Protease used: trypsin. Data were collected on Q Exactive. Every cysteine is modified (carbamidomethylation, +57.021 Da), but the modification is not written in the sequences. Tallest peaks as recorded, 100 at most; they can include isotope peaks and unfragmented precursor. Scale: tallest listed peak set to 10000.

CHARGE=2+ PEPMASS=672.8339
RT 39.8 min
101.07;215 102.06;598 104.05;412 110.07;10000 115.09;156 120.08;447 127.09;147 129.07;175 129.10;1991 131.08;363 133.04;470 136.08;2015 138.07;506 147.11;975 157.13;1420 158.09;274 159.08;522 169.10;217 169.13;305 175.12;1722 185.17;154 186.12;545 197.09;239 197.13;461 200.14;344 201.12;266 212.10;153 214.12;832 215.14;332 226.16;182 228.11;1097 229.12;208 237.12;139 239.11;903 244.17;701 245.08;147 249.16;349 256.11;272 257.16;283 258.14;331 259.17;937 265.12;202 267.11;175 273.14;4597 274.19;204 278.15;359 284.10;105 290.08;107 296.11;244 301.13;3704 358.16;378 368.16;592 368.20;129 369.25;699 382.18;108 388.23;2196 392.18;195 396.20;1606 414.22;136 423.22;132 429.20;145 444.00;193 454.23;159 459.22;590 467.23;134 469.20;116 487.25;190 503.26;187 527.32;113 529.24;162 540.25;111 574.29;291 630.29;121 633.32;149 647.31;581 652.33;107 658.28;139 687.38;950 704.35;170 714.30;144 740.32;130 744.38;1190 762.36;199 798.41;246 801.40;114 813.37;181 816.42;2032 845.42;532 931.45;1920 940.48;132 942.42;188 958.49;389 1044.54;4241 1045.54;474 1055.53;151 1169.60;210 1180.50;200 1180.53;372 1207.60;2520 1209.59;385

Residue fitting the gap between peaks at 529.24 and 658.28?
The difference is 129.04, which corresponds to glutamate (E), residue mass 129.04.

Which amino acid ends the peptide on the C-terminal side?
Residue: arginine (R).

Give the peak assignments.
mz,ion
102.06,imm. E
110.07,imm. H
136.08,imm. Y
158.09,y1-NH3
175.12,y1
186.12,internal-NV-CO
201.12,internal-ID-CO
214.12,internal-NV
229.12,internal-ID
245.08,internal-DE
257.16,y2-NH3
273.14,a2
274.19,y2
301.13,b2
358.16,internal-IDE
388.23,y3
392.18,internal-YID
396.20,b3-H2O
414.22,b3
429.20,internal-DELA
503.26,y4
529.24,b4
574.29,y5
630.29,a5
658.28,b5
687.38,y6
798.41,y7-H2O
816.42,y7
931.45,y8
1044.54,y9
1045.54,y9 M+1
1207.60,y10

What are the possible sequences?
  HYIDELADNVR, 99%

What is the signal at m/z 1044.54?
It is y9 at m/z 1044.54: the last 9 residues (IDELADNVR), charge 1+.

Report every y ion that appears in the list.
y1, y2, y3, y4, y5, y6, y7, y8, y9 and y10.

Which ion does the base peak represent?
m/z 110.07 is identified as imm. H, representing the immonium ion of histidine.